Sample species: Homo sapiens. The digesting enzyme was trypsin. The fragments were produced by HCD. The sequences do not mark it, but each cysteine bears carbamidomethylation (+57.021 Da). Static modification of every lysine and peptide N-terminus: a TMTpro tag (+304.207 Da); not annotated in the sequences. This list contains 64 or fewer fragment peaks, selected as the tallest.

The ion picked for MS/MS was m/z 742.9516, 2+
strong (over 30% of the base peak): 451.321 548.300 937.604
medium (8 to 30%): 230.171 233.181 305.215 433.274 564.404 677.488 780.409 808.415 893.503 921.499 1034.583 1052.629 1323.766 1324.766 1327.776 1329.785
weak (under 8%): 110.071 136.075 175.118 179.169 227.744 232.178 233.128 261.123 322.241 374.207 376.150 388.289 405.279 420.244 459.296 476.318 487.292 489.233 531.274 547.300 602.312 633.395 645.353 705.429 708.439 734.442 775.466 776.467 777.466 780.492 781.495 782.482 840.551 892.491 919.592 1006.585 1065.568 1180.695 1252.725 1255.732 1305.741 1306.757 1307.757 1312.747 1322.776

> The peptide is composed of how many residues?
7 residues in total.

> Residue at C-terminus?
Lysine (K).

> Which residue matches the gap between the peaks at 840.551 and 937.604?
For a gap of 97.053, the match is proline (P), with residue mass 97.053.

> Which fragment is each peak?
y1 (451.321); y2 (564.404); y3 (677.488); y4 (840.551); y5 (937.604); y6 (1052.629); b1 (433.274); b2 (548.300); b3 (645.353); b4 (808.415); b5 (921.499); b6 (1034.583); b2-NH3 (531.274); a1 (405.279); a5 (893.503); a6 (1006.585); precursor-NH3^2 (734.442); PY-CO internal (233.128); PY internal (261.123); PYL internal (374.207); DPY internal (376.150); PYLL internal (487.292); DPYL internal (489.233); Y immonium (136.075); cleaved tag (305.215)

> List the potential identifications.
QDPYLLK (high, 99%)

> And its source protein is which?
Transducin beta-like protein 2 (TBL2, Q9Y4P3), residues 316 to 322.

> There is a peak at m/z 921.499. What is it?
The annotation at m/z 921.499 is b5, which stands for the first 5 residues (QDPYL), charge 1+.

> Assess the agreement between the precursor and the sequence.
Theoretical m/z = 742.9521, thus error = -0.6 ppm.

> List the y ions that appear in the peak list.
y1, y2, y3, y4, y5 and y6.